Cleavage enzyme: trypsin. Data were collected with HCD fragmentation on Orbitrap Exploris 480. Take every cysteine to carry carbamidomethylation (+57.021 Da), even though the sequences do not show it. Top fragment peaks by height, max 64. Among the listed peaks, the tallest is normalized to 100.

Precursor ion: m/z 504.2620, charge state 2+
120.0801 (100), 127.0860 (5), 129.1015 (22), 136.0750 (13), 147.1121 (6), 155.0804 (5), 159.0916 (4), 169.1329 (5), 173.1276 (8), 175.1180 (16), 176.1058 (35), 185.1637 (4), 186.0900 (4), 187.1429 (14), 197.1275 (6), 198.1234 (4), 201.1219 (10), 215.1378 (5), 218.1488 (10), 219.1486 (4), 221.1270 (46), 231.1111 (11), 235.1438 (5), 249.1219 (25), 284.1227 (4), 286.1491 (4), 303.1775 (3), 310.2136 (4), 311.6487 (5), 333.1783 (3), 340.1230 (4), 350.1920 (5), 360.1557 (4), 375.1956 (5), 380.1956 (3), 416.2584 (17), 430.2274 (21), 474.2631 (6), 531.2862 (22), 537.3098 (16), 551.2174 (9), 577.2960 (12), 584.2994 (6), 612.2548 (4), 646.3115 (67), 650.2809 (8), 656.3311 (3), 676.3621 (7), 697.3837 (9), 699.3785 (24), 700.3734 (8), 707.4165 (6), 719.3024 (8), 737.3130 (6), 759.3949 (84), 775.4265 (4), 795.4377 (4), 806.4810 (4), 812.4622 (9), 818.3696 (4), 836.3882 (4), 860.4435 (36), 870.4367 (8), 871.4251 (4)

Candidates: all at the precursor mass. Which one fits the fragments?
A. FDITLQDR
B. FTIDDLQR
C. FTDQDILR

Select B (FTIDDLQR). Matched b and y ions per candidate: 3 for A, 8 for B and 4 for C.

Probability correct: 99%
Matched peaks: 120.0801 -> imm F; 759.3949 -> y6; 646.3115 -> y5; 221.1270 -> a2; 860.4435 -> y7; 249.1219 -> b2; 531.2862 -> y4; 416.2584 -> y3; 175.1180 -> y1; 187.1429 -> internal-TI-CO; 231.1111 -> b2-H2O; 197.1275 -> internal-TI-H2O; 215.1378 -> internal-TI; 286.1491 -> y2-NH3; 303.1775 -> y2